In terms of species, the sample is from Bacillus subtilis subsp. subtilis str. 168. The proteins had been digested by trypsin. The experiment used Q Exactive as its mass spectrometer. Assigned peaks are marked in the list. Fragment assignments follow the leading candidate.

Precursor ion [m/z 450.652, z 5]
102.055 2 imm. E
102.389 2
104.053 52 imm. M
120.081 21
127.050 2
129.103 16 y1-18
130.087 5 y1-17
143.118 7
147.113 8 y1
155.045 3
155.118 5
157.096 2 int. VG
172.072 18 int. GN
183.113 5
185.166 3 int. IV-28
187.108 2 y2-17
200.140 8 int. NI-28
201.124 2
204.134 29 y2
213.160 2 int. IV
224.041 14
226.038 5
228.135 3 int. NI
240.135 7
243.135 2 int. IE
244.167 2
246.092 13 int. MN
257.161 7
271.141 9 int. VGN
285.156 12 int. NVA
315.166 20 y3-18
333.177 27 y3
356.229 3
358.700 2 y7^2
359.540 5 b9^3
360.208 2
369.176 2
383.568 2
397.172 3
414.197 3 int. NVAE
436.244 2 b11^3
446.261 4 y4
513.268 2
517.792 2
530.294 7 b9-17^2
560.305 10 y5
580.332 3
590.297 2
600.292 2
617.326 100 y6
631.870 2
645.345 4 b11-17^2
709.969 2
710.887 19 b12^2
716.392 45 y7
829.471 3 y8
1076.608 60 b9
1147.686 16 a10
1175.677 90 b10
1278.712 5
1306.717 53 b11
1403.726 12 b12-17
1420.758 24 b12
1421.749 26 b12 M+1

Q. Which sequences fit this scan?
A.
  RRPRPNVAEVMNIVGNIEGK - 99%

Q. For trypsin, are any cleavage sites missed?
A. missed=1; after R1.

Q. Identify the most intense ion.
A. m/z 617.326 is assigned as y6, that is, the last 6 residues (GNIEGK), charge 1+.